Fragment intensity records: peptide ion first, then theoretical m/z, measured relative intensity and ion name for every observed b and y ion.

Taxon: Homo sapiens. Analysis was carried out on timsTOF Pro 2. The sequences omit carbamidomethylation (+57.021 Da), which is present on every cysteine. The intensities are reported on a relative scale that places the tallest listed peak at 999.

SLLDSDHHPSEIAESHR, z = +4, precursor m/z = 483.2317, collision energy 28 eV
356.690	513	y6^2
399.210	433	y3
513.254	705	y9^2
528.253	232	y4
545.252	330	b10^2
581.784	410	y10^2
599.290	999	y5
650.313	370	y11^2
707.827	745	y12^2
712.374	290	y6
751.343	250	y13^2
808.856	321	y14^2
809.871	397	b15^2
841.416	116	y7
865.398	312	y15^2
928.448	290	y8
1025.501	268	y9
1162.560	281	y10

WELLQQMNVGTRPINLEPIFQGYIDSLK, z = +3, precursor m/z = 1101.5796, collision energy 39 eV
316.129	386	b2
542.297	556	b4
640.848	999	y11^2
670.356	669	b5
728.872	698	b12^2
795.425	264	y7
929.455	481	b7
1002.052	584	y17^2
1012.025	330	b17^2
1052.575	349	y18^2
1070.552	368	y9
1081.086	801	y19^2
1117.094	452	b19^2
1130.620	641	y20^2
1183.636	509	y10
1187.642	839	y21^2
1280.688	424	y11
1381.221	226	y24^2
1409.731	565	y12
1437.763	471	y25^2

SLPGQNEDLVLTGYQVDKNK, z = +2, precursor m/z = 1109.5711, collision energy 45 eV
389.251	451	y3
603.346	655	y5
726.342	398	b7
731.405	644	y6
841.369	526	b8
894.468	752	y7
951.489	698	y8
1052.537	462	y9
1053.521	859	b10
1165.621	258	y10
1166.605	817	b11
1264.690	999	y11
1377.774	516	y12

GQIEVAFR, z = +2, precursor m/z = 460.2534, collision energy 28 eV
299.171	263	b3
322.187	434	y2
393.224	465	y3
428.214	221	b4
492.293	364	y4
527.282	213	b5
621.336	739	y5
734.420	999	y6
745.388	201	b7

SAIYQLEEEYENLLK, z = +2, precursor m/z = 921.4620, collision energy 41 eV
435.224	870	b4
487.324	823	y4
563.282	705	b5
616.366	999	y5
676.366	540	b6
779.430	435	y6
805.409	588	b7
908.472	458	y7
934.452	635	b8
1037.515	823	y8
1063.494	270	b9
1166.558	635	y9
1226.558	576	b10
1279.642	623	y10
1407.700	564	y11
1570.764	294	y12
1695.811	681	b14

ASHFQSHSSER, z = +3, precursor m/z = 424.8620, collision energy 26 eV
286.135	533	b5^2
296.135	328	b3
304.162	361	y2
308.146	638	y5^2
329.651	649	b6^2
351.662	544	y6^2
391.194	289	y3
415.691	566	y7^2
443.204	355	b4
478.226	999	y4
489.225	278	y8^2
557.755	466	y9^2
571.262	250	b5
601.271	749	y10^2
615.284	466	y5
702.317	328	y6
830.375	355	y7
977.444	205	y8

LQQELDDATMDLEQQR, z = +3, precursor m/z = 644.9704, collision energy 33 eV
242.150	298	b2
303.178	240	y2
337.185	197	y5^2
370.208	182	b3
431.236	751	y3
460.219	298	y7^2
499.251	360	b4
510.743	333	y8^2
560.279	500	y4
612.335	236	b5
673.363	999	y5
727.362	197	b6
782.351	147	y13^2
788.390	817	y6
842.389	201	b7
913.426	391	b8
919.430	488	y7
1014.474	143	b9
1020.478	244	y8
1091.515	244	y9
1206.542	143	y10
1260.541	58	b11
1321.569	46	y11
1434.653	244	y12

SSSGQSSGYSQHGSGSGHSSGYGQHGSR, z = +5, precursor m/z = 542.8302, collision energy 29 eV
262.103	211	b3
319.125	460	b4
319.172	160	y3
431.202	999	y8^2
456.231	897	y4
474.718	642	y9^2
518.234	554	y10^2
534.215	452	b6
584.290	532	y5
586.763	656	y11^2
615.274	802	y12^2
621.247	379	b7
641.311	751	y6
658.790	460	y13^2
687.301	460	y14^2
730.817	569	y15^2
759.327	707	y16^2
804.375	80	y7
827.857	846	y17^2
861.396	467	y8
891.886	649	y18^2
935.402	598	y19^2
948.428	299	y9
1035.460	539	y10
1045.445	335	y21^2
1056.423	190	b11

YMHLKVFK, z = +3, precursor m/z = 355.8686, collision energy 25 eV
294.181	708	y2
393.250	599	y3
432.170	716	b3
451.768	641	y7^2
521.345	858	y4
545.254	333	b4
634.429	999	y5
771.488	191	y6